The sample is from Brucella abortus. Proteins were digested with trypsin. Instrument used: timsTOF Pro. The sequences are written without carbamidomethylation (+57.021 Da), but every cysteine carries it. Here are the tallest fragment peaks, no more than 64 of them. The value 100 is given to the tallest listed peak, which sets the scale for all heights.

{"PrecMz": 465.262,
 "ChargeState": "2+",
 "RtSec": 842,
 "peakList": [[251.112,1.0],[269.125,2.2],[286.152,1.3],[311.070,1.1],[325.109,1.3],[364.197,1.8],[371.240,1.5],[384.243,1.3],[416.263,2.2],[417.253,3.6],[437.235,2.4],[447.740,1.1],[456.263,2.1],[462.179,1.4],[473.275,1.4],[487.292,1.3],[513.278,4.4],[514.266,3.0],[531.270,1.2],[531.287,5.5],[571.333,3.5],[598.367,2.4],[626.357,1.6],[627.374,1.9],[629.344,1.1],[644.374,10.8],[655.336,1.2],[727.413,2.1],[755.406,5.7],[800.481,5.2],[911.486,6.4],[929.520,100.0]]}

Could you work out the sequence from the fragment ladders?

Precursor record: m/z 465.262 | charge 2+ | neutral mass 928.509 Da.

y-ion series, C-terminus onward, starting at 19.018 (water plus a proton):
y? 417.253: +398.235 = a stretch of undetermined residues
y? 531.287: +114.034 = N
y? 644.374: +113.087 = L/I
y? 800.481: +156.107 = R
The last y ion falls 129.04 short of MH+, which corresponds to E

Starting from a proton (1.007), the b series reads from the N-terminus:
b2 286.152: +285.145 = tentatively E + R, or V + W, order unknown
b4 513.278: +227.126 = tentatively A + R, or L/I + N, or Q + V, order unknown
b5 626.357: +113.079 = L/I
b6 755.406: +129.049 = E
The whole peptide (MH+ - H2O) lies 156.10 above the last b ion, matching R

Record: peptide ERLNLER, matched; mass 928.509 Da, calculated. The masses do not tell L from I, so that choice is not read from the ladders.

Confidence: 0.99
What each peak is:
prec	929.52
y5	644.37
b6	755.41
y4	531.29
y6	800.48
b4	513.28
y3	417.25
y4-NH3	514.27
a5	598.37
b2-NH3	269.13
a6	727.41
prec-H2O^2	456.26
b5	626.36
a3	371.24
b2	286.15